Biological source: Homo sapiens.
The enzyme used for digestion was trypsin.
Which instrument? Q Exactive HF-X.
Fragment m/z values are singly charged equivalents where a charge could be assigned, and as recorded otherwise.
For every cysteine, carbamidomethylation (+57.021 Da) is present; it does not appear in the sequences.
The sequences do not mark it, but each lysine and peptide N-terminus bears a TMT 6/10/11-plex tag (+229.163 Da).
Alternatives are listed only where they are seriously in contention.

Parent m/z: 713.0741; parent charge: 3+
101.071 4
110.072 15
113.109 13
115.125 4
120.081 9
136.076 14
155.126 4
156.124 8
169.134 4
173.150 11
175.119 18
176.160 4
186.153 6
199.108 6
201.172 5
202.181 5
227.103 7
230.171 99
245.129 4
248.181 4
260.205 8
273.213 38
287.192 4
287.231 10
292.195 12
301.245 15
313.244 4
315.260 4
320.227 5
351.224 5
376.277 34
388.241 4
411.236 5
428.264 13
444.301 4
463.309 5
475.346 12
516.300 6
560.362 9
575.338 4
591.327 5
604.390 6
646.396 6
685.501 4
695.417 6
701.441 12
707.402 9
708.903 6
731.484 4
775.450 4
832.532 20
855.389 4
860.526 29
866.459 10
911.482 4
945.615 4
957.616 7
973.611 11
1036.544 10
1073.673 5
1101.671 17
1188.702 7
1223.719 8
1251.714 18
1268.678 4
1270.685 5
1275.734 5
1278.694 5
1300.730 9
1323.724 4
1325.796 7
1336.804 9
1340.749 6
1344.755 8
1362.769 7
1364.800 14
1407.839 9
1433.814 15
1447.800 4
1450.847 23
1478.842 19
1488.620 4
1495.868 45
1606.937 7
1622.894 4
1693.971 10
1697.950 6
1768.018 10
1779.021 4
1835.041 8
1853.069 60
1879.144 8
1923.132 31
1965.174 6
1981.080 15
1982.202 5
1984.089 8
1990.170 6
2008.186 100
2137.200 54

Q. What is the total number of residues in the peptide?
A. It has 16 residues.

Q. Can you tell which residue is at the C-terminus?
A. Arginine, written R.

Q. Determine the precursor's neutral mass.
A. 2136.200 Da, which is the difference m/z − 1.00728 multiplied by 3.

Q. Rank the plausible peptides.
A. KGSEIQSSSALYPVGR [99%]

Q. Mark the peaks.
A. {"175.119": "y1 +R", "428.264": "y4 +PVG", "591.327": "y5 +Y", "775.450": "y7 +AL", "1036.544": "y10 +SSS", "731.484": "b3 +KGS", "860.526": "b4 +E", "973.611": "b5 +I", "1101.671": "b6 +Q", "1188.702": "b7 +S", "1275.734": "b8 +S", "1362.769": "b9 +S", "1433.814": "b10 +A", "411.236": "y4-NH3", "1344.755": "b9-H2O", "832.532": "a4", "945.615": "a5", "1073.673": "a6", "707.402": "parent-NH3+++", "2137.200": "parent", "101.071": "immonium Q", "136.076": "immonium Y", "230.171": "whole tag"}

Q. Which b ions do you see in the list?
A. b3, b4, b5, b6, b7, b8, b9 and b10.

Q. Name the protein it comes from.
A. Histone-lysine N-methyltransferase 2A (KMT2A, Q03164), residues 895 to 910.

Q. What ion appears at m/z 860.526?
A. The ion observed at m/z 860.526 is b4. It represents the first 4 residues (KGSE), charge 1+.